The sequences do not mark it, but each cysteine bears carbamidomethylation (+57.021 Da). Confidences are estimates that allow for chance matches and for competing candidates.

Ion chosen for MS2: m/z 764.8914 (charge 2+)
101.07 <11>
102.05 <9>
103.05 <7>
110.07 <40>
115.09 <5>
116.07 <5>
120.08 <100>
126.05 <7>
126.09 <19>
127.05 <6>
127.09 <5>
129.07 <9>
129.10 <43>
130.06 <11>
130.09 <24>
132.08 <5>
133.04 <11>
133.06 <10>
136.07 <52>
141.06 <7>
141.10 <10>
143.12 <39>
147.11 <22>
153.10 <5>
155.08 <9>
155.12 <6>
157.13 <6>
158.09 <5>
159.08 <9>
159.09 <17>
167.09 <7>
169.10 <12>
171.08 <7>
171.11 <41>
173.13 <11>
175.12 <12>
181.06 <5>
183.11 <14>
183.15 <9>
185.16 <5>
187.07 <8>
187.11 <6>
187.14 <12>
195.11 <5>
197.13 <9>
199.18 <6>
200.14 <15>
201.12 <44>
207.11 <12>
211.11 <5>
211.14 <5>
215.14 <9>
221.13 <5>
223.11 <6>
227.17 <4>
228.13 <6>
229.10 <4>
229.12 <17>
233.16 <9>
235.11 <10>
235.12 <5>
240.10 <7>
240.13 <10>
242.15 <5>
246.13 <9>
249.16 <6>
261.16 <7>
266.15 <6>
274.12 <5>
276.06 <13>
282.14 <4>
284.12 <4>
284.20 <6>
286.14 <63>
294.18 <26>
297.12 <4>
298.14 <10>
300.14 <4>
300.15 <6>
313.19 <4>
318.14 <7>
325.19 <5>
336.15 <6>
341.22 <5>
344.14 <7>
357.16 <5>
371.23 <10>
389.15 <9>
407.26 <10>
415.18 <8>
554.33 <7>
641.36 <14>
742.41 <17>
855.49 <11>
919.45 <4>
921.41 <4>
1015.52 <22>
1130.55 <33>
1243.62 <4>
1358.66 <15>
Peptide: VADLDCLTSFLFK [99%]
Modifications: only the fixed ones
Molecular formula: C70H109N15O21S
Calculated monoisotopic mass: 1527.7643 Da
Source protein: BMA-SEC-24.1, isoform b (bma-sec-24.1, A0A0J9Y382)
Organism: Brugia malayi
Peak labels: imm(F) 120.08, y1-H2O 129.10, y1-NH3 130.09, imm(C(cam)) 133.04, a2 143.12, y1 147.11, b2-H2O 153.10, b2 171.11, b3 286.14, y2 294.18, int(ADL) 300.15, int(TSF-H2O) 318.14, int(TSF) 336.15, int(DLD) 344.14, int(LDC) 389.15, y3 407.26, int(ADLD) 415.18, y4 554.33, y5 641.36, y6 742.41, y7 855.49, y8 1015.52, y9 1130.55, y10 1243.62, y11 1358.66

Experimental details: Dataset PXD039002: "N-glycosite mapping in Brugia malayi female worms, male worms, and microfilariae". Sample from Brugia malayi. Recorded for this sample: material: microfilariae; time: microfilariae; treatment: PNGase F deglycosylation in 18O water; extract: total tryptic peptides (no enrichment). Cleavage enzyme: trypsin. Instrument used: Q Exactive. Fragmentation used: HCD.